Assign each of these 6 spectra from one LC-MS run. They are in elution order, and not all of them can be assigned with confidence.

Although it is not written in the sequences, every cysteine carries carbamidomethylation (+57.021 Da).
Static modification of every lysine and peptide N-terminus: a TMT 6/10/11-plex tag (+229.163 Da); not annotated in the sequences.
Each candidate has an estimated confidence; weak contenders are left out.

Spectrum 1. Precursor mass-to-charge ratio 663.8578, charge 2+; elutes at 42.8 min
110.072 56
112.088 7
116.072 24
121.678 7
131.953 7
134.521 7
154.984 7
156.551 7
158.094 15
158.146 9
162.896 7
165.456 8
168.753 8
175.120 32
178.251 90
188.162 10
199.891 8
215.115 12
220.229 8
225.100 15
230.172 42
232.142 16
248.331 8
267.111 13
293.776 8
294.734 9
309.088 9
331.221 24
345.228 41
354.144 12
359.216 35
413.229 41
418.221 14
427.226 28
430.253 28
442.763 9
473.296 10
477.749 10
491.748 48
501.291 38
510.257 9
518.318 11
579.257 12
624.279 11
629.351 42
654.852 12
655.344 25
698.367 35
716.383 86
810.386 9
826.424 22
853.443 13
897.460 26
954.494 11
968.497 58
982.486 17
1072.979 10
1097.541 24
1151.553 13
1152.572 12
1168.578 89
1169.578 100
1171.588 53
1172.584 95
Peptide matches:
  EAAQSHELGR - 0.99
Annotated peaks:
110.072 56 immonium H
112.088 7 immonium R-NH3
116.072 24 none
121.678 7 none
131.953 7 none
134.521 7 none
154.984 7 none
156.551 7 none
158.094 15 y1-NH3
158.146 9 none
162.896 7 none
165.456 8 none
168.753 8 none
175.120 32 y1
178.251 90 none
188.162 10 none
199.891 8 none
215.115 12 y2-NH3
220.229 8 none
225.100 15 int(SH)
230.172 42 whole tag
232.142 16 y2
248.331 8 none
267.111 13 int(HE)
293.776 8 none
294.734 9 none
309.088 9 none
331.221 24 a1
345.228 41 y3
354.144 12 int(SHE)
359.216 35 b1
413.229 41 none
418.221 14 b6-H2O 2+
427.226 28 b6 2+
430.253 28 b2
442.763 9 none
473.296 10 a3
477.749 10 none
491.748 48 b7 2+
501.291 38 b3
510.257 9 none
518.318 11 none
579.257 12 none
624.279 11 none
629.351 42 b4
654.852 12 prec-H2O 2+
655.344 25 prec-NH3 2+
698.367 35 y6
716.383 86 b5
810.386 9 none
826.424 22 y7
853.443 13 b6
897.460 26 y8
954.494 11 a7
968.497 58 y9
982.486 17 b7
1072.979 10 none
1097.541 24 none
1151.553 13 none
1152.572 12 none
1168.578 89 none
1169.578 100 none
1171.588 53 none
1172.584 95 none

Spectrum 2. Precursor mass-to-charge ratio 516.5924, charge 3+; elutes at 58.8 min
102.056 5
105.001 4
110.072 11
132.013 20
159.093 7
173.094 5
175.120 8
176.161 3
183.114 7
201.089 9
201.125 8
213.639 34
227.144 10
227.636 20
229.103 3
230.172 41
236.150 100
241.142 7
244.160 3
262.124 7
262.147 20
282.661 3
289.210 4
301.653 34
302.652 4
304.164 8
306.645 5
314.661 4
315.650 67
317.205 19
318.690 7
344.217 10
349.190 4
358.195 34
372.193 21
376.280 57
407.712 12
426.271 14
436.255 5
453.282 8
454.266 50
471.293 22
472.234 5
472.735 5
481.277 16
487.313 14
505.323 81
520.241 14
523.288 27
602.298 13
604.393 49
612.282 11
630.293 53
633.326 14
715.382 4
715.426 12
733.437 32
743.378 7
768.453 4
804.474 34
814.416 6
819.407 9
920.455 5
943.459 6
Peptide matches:
  NHM(+15.99)TWLSEER - 0.90
Annotated peaks:
102.056 5 immonium E
105.001 4 none
110.072 11 immonium H
132.013 20 none
159.093 7 immonium W
173.094 5 none
175.120 8 y1
176.161 3 none
183.114 7 none
201.089 9 none
201.125 8 none
213.639 34 none
227.144 10 none
227.636 20 none
229.103 3 none
230.172 41 whole tag
236.150 100 none
241.142 7 b2 2+
244.160 3 none
262.124 7 none
262.147 20 none
282.661 3 none
289.210 4 none
301.653 34 none
302.652 4 none
304.164 8 y2
306.645 5 none
314.661 4 b3 2+
315.650 67 none
317.205 19 none
318.690 7 none
344.217 10 b1
349.190 4 none
358.195 34 none
372.193 21 none
376.280 57 none
407.712 12 none
426.271 14 none
436.255 5 none
453.282 8 a2
454.266 50 none
471.293 22 none
472.234 5 none
472.735 5 none
481.277 16 b2
487.313 14 none
505.323 81 none
520.241 14 y4
523.288 27 none
602.298 13 none
604.393 49 none
612.282 11 none
630.293 53 none
633.326 14 y5
715.382 4 none
715.426 12 none
733.437 32 none
743.378 7 none
768.453 4 none
804.474 34 none
814.416 6 none
819.407 9 y6
920.455 5 y7
943.459 6 none

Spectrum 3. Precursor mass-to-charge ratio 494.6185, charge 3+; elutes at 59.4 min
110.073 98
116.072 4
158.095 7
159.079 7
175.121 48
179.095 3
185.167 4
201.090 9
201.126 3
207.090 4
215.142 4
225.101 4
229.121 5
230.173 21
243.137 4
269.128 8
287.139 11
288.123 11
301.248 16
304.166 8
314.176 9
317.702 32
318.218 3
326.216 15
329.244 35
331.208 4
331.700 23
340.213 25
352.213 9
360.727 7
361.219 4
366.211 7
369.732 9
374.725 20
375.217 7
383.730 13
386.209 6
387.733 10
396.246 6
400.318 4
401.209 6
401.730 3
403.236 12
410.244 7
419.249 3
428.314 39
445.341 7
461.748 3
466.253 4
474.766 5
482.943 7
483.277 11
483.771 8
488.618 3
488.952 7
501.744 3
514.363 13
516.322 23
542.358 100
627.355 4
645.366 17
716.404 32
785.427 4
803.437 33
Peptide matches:
  VVNHSAELVER - 0.99
Annotated peaks:
110.073 98 immonium H
116.072 4 none
158.095 7 y1-NH3
159.079 7 int(SA)
175.121 48 y1
179.095 3 none
185.167 4 none
201.090 9 int(AE)
201.126 3 int(VE-CO)
207.090 4 int(HS-H2O)
215.142 4 int(EL-CO)
225.101 4 int(HS)
229.121 5 int(VE)
230.173 21 whole tag
243.137 4 int(EL)
269.128 8 none
287.139 11 y2-NH3
288.123 11 int(SAE)
301.248 16 a1
304.166 8 y2
314.176 9 int(AEL)
317.702 32 none
318.218 3 none
326.216 15 none
329.244 35 b1
331.208 4 b4-H2O 2+
331.700 23 b4-NH3 2+
340.213 25 b4 2+
352.213 9 none
360.727 7 none
361.219 4 none
366.211 7 none
369.732 9 none
374.725 20 b5-H2O 2+
375.217 7 b5-NH3 2+
383.730 13 b5 2+
386.209 6 y3-NH3
387.733 10 none
396.246 6 none
400.318 4 a2
401.209 6 int(SAEL)
401.730 3 none
403.236 12 y3
410.244 7 b6-H2O 2+
419.249 3 b6 2+
428.314 39 b2
445.341 7 none
461.748 3 y8-H2O 2+
466.253 4 none
474.766 5 b7-H2O 2+
482.943 7 none
483.277 11 none
483.771 8 b7 2+
488.618 3 prec-H2O 3+
488.952 7 none
501.744 3 none
514.363 13 a3
516.322 23 y4
542.358 100 b3
627.355 4 y5-H2O
645.366 17 y5
716.404 32 y6
785.427 4 y7-H2O
803.437 33 y7

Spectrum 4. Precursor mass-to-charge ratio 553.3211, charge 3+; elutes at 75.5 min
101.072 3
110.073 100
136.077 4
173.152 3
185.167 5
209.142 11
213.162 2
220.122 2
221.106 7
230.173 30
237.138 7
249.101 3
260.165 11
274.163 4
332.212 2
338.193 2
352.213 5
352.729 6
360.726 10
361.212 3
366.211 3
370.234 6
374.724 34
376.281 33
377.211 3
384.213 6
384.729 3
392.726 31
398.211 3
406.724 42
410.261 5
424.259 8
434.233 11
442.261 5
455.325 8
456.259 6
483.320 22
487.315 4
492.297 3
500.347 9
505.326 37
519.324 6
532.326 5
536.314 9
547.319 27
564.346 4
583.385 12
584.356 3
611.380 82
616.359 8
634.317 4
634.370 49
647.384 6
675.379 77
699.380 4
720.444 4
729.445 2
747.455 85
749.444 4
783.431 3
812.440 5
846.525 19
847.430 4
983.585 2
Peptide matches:
  M(+15.99)GLQHVLEEK - 0.99
Annotated peaks:
101.072 3 immonium Q
110.073 100 immonium H
136.077 4 none
173.152 3 none
185.167 5 int(VL-CO)
209.142 11 int(HV-CO)
213.162 2 int(VL)
220.122 2 none
221.106 7 none
230.173 30 whole tag
237.138 7 int(HV)
249.101 3 none
260.165 11 none
274.163 4 none
332.212 2 none
338.193 2 none
352.213 5 none
352.729 6 none
360.726 10 none
361.212 3 none
366.211 3 none
370.234 6 b2-CH4SO
374.724 34 none
376.281 33 y1
377.211 3 b1
384.213 6 none
384.729 3 none
392.726 31 none
398.211 3 b5-NH3 2+
406.724 42 b5 2+
410.261 5 none
424.259 8 none
434.233 11 b2
442.261 5 none
455.325 8 none
456.259 6 b6 2+
483.320 22 b3-CH4SO
487.315 4 y2-H2O
492.297 3 y6 2+
500.347 9 none
505.326 37 y2
519.324 6 a3
532.326 5 none
536.314 9 none
547.319 27 b3
564.346 4 none
583.385 12 none
584.356 3 none
611.380 82 b4-CH4SO
616.359 8 y3-H2O
634.317 4 none
634.370 49 y3
647.384 6 a4
675.379 77 b4
699.380 4 none
720.444 4 none
729.445 2 y4-H2O
747.455 85 y4
749.444 4 none
783.431 3 none
812.440 5 b5
846.525 19 y5
847.430 4 none
983.585 2 y6

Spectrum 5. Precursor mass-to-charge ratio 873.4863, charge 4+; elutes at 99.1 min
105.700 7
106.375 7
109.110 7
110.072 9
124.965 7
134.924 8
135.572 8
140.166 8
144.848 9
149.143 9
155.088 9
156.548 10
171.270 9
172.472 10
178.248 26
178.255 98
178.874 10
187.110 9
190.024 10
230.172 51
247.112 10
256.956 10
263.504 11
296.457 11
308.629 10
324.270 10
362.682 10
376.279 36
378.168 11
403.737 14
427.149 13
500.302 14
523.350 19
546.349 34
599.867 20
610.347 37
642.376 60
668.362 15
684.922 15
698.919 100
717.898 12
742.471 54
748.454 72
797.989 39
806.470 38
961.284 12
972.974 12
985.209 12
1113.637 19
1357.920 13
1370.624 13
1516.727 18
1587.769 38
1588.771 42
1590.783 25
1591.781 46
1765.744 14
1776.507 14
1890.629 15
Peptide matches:
  EKGPENIGLVVM(+15.99)TITNNSAGGQPVSM(+15.99)K - 0.90
Annotated peaks:
105.700 7 none
106.375 7 none
109.110 7 none
110.072 9 none
124.965 7 none
134.924 8 none
135.572 8 none
140.166 8 none
144.848 9 none
149.143 9 none
155.088 9 none
156.548 10 none
171.270 9 none
172.472 10 none
178.248 26 none
178.255 98 none
178.874 10 none
187.110 9 none
190.024 10 none
230.172 51 whole tag
247.112 10 none
256.956 10 none
263.504 11 none
296.457 11 none
308.629 10 none
324.270 10 none
362.682 10 none
376.279 36 y1
378.168 11 none
403.737 14 y5 2+
427.149 13 none
500.302 14 b5 2+
523.350 19 none
546.349 34 y3-CH4SO
599.867 20 none
610.347 37 y3
642.376 60 b8 2+
668.362 15 none
684.922 15 none
698.919 100 b9 2+
717.898 12 none
742.471 54 y5-CH4SO
748.454 72 b10 2+
797.989 39 b11 2+
806.470 38 y5
961.284 12 none
972.974 12 none
985.209 12 none
1113.637 19 b6
1357.920 13 none
1370.624 13 none
1516.727 18 none
1587.769 38 none
1588.771 42 none
1590.783 25 none
1591.781 46 none
1765.744 14 none
1776.507 14 none
1890.629 15 none

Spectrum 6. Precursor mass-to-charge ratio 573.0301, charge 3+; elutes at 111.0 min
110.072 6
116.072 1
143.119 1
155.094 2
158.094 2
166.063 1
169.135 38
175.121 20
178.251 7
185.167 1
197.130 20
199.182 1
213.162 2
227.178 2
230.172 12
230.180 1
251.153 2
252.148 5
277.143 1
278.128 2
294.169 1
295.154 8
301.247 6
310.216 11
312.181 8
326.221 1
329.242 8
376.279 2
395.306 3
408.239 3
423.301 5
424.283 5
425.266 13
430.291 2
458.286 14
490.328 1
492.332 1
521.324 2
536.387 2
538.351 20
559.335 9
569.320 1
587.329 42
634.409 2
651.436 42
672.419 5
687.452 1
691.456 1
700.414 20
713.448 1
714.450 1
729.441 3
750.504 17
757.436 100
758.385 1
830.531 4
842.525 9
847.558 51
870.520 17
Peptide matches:
  NATALGISSILAK - 0.65
Annotated peaks:
110.072 6 none
116.072 1 none
143.119 1 none
155.094 2 none
158.094 2 none
166.063 1 none
169.135 38 none
175.121 20 none
178.251 7 none
185.167 1 none
197.130 20 none
199.182 1 none
213.162 2 none
227.178 2 none
230.172 12 none
230.180 1 none
251.153 2 none
252.148 5 none
277.143 1 none
278.128 2 none
294.169 1 none
295.154 8 none
301.247 6 none
310.216 11 none
312.181 8 none
326.221 1 none
329.242 8 none
376.279 2 y1
395.306 3 none
408.239 3 none
423.301 5 none
424.283 5 y6 2+
425.266 13 none
430.291 2 y2-NH3
458.286 14 none
490.328 1 none
492.332 1 none
521.324 2 none
536.387 2 none
538.351 20 none
559.335 9 a4
569.320 1 b4-H2O
587.329 42 b4
634.409 2 none
651.436 42 none
672.419 5 a5
687.452 1 none
691.456 1 none
700.414 20 b5
713.448 1 none
714.450 1 none
729.441 3 a6
750.504 17 none
757.436 100 b6
758.385 1 none
830.531 4 y6-NH3
842.525 9 a7
847.558 51 y6
870.520 17 b7

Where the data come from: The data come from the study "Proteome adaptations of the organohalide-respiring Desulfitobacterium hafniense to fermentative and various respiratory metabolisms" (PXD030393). The sample was obtained from Desulfitobacterium hafniense DCB-2. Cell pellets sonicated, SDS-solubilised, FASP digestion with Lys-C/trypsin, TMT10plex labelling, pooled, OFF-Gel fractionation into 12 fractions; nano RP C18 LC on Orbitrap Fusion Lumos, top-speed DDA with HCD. Sample details: strain: DCB-2; material: cells; extract: OFF-Gel peptide fraction; fraction: 05. Protease used: trypsin. Precursors were fragmented using HCD; instrument: Orbitrap Fusion Lumos.